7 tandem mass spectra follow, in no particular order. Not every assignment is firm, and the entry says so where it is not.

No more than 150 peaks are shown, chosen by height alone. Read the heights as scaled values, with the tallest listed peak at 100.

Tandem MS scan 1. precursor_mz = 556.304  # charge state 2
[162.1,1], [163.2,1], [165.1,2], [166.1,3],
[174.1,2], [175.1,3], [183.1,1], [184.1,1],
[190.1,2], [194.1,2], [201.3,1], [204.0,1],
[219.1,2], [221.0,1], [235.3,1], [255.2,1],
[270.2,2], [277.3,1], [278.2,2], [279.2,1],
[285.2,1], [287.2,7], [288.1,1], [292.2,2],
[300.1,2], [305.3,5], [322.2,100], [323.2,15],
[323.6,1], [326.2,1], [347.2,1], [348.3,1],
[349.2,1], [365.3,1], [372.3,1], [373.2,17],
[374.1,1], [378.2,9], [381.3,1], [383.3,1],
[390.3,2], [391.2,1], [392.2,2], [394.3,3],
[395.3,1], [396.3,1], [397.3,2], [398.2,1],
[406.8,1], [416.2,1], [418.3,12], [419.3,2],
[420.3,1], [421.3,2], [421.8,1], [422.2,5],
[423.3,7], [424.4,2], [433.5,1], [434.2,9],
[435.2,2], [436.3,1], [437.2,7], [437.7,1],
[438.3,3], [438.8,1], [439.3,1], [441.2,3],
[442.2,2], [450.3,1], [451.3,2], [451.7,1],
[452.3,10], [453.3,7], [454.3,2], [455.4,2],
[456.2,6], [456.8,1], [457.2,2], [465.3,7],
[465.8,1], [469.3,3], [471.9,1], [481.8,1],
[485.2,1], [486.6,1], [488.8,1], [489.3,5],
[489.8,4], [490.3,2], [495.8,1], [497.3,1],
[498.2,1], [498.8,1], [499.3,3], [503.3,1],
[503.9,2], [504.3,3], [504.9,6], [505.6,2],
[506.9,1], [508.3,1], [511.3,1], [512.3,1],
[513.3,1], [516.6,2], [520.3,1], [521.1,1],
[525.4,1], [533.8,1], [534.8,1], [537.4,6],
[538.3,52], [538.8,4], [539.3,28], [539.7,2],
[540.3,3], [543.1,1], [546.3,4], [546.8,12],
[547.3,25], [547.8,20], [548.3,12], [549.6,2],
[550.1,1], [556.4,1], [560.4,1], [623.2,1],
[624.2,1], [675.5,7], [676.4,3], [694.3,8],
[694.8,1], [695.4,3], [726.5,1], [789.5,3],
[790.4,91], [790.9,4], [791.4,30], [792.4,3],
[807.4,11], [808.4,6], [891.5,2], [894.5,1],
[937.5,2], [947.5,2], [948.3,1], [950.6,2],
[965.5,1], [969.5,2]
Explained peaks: no ion series assigned
Peptide call: not identified

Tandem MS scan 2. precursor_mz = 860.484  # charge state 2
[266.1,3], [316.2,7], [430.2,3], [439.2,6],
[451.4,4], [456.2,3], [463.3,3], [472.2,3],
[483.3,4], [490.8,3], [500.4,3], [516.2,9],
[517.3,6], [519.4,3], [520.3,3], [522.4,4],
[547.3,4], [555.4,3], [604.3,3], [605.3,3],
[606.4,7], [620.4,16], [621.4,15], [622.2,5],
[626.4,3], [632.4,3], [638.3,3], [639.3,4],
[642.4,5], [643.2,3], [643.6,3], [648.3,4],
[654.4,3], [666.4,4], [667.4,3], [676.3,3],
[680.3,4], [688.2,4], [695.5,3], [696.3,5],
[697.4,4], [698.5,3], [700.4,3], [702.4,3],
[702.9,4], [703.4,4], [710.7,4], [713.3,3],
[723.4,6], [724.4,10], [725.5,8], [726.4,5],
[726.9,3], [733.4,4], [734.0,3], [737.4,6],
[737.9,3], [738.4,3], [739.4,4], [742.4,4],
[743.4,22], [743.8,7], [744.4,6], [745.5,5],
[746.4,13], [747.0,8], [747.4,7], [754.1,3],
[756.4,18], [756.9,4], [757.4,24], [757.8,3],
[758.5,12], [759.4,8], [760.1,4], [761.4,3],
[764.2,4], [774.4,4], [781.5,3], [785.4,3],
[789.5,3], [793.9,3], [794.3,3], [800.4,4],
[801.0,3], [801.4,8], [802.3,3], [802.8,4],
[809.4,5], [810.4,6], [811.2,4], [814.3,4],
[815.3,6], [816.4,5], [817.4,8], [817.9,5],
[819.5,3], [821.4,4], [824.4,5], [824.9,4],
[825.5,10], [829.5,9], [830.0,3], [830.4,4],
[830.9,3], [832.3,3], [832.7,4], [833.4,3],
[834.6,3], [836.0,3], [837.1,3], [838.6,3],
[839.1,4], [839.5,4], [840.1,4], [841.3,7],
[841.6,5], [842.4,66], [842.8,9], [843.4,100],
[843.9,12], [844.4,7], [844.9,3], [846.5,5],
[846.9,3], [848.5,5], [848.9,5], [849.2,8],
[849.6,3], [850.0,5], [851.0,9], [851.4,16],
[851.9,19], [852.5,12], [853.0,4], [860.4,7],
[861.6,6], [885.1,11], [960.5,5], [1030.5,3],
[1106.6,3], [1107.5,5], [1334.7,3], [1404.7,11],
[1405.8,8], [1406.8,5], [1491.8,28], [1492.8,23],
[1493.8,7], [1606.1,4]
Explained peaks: no ion series assigned
Peptide call: no confident match

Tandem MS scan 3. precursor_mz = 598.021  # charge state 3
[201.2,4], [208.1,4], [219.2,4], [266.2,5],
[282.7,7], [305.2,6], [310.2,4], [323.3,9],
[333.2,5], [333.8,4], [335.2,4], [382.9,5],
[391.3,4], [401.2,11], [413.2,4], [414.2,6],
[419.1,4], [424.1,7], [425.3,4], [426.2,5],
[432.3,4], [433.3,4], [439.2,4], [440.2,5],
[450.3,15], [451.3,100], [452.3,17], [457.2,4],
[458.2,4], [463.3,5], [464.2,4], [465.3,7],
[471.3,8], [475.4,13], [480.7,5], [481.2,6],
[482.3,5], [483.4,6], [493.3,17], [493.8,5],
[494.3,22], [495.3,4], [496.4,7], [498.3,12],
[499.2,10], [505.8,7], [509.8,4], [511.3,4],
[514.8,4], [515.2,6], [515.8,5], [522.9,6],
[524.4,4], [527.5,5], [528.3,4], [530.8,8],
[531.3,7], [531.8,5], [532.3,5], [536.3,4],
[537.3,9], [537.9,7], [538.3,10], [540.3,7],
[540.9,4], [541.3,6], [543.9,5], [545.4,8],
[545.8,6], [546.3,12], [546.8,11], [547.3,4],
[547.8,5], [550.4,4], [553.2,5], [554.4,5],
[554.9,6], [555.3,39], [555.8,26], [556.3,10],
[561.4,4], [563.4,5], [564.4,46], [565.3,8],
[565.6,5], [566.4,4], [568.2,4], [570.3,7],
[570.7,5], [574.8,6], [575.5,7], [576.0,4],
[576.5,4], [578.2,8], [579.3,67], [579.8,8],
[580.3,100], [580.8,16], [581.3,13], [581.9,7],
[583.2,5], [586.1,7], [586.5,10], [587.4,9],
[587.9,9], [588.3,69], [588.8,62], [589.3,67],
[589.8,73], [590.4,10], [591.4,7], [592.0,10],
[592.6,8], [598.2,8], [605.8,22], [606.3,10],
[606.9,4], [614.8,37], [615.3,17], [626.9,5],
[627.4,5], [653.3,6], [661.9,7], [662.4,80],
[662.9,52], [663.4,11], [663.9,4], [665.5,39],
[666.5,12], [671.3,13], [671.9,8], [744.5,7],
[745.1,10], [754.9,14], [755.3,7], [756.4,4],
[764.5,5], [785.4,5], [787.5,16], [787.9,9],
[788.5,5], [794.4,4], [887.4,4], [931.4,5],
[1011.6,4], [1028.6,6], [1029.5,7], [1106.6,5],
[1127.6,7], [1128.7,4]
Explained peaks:
- 451.3: y1
- 564.4: y2
- 665.5: y3
- 471.3: b5++
- 1127.6: b7
- 614.8: b8++
- 546.3: y2-H2O
- 555.3: b7-H2O++
- 605.8: b8-H2O++
- 671.3: b9++ or y9++
- 592.0: precursor-H2O+++
- 565.3: y2 isotope
- 666.5: y3 isotope
- 1128.7: b7 isotope
Peptide call: (itraq8)-M(ox)HPRVGETLK(itraq8) [40%]

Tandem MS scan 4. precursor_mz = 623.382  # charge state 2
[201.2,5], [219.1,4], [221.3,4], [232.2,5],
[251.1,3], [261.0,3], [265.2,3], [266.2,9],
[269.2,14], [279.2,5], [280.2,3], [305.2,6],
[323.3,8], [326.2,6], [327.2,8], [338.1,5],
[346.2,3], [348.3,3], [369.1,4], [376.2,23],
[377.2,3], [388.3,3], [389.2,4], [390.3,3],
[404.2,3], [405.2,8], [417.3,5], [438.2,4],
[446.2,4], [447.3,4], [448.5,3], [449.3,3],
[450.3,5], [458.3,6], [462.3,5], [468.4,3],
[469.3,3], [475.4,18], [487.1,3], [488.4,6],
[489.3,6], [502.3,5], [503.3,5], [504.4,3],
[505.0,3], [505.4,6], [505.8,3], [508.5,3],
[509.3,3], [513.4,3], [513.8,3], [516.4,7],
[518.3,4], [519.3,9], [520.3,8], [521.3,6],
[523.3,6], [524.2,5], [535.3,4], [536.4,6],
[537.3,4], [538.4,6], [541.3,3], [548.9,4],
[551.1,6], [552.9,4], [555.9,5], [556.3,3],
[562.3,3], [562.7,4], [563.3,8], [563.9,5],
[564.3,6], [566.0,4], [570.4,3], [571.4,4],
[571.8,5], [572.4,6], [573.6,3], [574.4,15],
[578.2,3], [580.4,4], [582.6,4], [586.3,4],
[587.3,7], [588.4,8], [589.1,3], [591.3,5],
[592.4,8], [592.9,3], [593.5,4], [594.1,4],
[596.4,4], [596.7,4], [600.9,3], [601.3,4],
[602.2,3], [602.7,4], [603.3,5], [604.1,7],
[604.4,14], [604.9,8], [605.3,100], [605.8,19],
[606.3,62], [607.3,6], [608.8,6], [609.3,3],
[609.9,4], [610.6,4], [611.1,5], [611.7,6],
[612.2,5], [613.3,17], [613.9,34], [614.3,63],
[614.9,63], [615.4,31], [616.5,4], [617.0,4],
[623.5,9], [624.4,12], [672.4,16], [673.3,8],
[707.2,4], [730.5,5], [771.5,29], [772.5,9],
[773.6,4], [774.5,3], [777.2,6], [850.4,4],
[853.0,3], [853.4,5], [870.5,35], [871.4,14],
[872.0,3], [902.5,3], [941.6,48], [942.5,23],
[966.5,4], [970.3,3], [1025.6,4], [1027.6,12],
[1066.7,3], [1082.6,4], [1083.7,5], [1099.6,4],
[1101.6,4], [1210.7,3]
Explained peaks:
- 232.2: y2
- 346.2: y4
- 417.3: y5
- 615.4: y7
- 672.4: y8
- 771.5: y9
- 870.5: y10
- 376.2: b1
- 475.4: b2
- 574.4: b3
- 730.5: b5
- 613.3: b4-H2O
- 348.3: a1
- 447.3: a2
- 614.3: precursor-H2O++
- 377.2: b1 isotope
- 616.5: y7 isotope
- 673.3: y8 isotope
- 772.5: y9 isotope
- 871.4: y10 isotope
Peptide call: (itraq8)-AVVGVVAGGGR [85%]
Calculated monoisotopic mass: 1244.7508 Da
Taxon: Homo sapiens

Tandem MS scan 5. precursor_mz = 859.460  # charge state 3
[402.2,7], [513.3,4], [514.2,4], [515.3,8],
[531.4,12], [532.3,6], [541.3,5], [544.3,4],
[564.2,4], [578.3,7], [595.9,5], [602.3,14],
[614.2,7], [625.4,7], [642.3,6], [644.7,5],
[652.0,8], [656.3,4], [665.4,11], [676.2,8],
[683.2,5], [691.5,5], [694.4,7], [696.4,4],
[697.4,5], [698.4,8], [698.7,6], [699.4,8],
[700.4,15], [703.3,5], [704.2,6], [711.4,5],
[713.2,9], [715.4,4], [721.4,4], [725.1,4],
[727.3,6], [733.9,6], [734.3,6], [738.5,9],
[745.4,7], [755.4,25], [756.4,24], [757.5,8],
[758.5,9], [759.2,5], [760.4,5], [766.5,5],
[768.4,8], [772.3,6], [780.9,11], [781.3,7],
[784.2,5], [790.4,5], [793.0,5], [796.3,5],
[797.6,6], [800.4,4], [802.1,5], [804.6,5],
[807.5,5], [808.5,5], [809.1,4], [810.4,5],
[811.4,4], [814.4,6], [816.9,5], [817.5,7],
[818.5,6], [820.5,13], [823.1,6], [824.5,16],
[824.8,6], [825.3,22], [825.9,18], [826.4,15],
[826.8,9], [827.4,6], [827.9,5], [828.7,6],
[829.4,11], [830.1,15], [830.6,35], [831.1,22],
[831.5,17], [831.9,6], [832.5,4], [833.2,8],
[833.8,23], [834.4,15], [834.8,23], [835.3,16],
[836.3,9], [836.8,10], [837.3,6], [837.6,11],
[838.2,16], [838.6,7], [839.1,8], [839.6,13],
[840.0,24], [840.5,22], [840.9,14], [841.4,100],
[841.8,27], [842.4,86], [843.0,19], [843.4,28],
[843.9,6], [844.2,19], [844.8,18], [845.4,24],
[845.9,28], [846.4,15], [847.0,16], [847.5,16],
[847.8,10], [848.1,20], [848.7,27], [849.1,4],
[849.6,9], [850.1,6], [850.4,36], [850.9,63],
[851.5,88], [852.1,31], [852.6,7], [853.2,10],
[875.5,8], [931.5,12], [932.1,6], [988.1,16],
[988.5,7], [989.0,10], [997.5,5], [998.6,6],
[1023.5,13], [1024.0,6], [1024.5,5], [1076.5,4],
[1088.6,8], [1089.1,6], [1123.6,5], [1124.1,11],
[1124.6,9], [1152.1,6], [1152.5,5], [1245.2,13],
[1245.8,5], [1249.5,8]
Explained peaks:
- 402.2: y4
- 531.4: y5
- 602.3: y6
- 998.6: y10
- 1249.5: b9
- 931.5: b15++
- 988.1: b16++
- 1023.5: b17++
- 698.4: y7-NH3
- 837.6: b5 or b13-H2O++
Peptide call: (itraq8)-TQTSDPAMLPTMIGLLAEAGVR [85%]
Calculated monoisotopic mass: 2575.3656 Da
Taxon: Homo sapiens

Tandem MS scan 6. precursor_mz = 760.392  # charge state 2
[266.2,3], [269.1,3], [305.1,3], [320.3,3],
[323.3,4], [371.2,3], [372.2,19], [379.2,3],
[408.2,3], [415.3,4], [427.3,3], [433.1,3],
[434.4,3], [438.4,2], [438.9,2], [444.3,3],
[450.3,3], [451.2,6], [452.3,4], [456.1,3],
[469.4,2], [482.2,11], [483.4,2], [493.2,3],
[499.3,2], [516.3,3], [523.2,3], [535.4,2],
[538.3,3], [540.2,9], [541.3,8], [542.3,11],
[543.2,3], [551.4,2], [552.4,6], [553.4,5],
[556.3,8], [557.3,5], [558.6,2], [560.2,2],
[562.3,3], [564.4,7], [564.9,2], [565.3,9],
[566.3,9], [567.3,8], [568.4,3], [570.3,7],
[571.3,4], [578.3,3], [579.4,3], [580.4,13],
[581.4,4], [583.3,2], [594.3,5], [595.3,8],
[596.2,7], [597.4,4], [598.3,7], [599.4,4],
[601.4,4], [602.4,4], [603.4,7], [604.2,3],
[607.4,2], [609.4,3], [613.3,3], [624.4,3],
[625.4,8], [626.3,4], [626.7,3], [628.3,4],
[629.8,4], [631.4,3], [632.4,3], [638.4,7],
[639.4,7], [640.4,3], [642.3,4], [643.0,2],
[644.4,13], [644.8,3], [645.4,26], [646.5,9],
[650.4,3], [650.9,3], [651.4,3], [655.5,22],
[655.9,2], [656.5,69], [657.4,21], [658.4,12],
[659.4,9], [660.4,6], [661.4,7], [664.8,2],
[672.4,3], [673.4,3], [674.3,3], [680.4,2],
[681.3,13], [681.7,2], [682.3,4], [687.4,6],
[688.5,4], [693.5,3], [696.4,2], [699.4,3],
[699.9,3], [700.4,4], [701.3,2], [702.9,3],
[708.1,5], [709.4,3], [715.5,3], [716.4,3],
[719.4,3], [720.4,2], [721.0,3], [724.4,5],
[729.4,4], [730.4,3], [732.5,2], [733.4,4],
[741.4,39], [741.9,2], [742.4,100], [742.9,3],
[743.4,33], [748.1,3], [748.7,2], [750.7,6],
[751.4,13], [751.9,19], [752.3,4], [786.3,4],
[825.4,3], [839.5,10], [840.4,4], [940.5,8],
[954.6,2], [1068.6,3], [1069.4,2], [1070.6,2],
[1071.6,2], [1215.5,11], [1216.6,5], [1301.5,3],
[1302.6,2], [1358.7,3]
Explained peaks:
- 580.4: y2
- 839.5: y5
- 954.6: y6
- 1068.6: y7
- 681.3: b3
- 825.4: b5
- 940.5: b6
- 538.3: a2
- 751.4: precursor-H2O++
- 581.4: y2 isotope
- 840.4: y5 isotope
Peptide call: (itraq8)-FNDGSDEK(itraq8) [65%]

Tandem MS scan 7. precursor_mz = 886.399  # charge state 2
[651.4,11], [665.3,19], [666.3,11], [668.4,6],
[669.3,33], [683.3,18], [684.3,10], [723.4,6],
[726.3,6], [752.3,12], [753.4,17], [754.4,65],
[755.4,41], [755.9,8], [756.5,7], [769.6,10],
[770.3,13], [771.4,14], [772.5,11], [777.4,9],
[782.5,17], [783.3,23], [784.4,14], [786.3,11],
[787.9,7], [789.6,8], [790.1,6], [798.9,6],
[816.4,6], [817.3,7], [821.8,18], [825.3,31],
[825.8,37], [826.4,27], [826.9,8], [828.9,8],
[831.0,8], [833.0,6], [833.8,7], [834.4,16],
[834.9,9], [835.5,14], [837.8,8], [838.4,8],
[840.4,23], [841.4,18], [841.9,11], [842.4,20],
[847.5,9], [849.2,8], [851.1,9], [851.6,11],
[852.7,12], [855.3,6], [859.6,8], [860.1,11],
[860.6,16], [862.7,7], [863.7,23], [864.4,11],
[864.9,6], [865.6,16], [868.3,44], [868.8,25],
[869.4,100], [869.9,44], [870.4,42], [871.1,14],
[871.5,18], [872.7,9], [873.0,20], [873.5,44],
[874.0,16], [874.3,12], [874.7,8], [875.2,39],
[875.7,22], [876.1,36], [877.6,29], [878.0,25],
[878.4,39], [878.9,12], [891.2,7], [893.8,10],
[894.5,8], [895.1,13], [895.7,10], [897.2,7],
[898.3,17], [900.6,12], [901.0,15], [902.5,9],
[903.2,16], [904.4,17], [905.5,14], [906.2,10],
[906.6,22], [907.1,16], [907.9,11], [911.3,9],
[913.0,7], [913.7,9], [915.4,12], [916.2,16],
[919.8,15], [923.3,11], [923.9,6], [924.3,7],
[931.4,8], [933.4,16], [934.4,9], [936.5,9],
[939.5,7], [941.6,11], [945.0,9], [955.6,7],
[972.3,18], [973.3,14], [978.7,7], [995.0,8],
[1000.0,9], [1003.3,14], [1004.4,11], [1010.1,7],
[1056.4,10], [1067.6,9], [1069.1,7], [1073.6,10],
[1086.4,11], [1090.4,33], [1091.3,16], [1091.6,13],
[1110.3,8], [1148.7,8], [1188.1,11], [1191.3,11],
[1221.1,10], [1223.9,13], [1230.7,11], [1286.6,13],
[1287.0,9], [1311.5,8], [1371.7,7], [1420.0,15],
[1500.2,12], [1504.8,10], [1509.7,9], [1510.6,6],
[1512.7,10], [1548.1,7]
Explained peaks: no ion series assigned
Peptide call: no peptide assigned

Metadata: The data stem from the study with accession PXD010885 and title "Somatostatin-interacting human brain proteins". Sample source (organism): Homo sapiens. Conditions of this sample: material: brain frontal lobe extract; clinical group: non-dementia postmortem; extract: streptavidin affinity capture eluate with biotinylated somatostatin peptide baits; mixed baits: SST28, SST14, SST14Δ7–10 control. Digestion protease: trypsin. Measured on Orbitrap Fusion ETD (CID). Expect fragment mass errors of up to 0.5 m/z.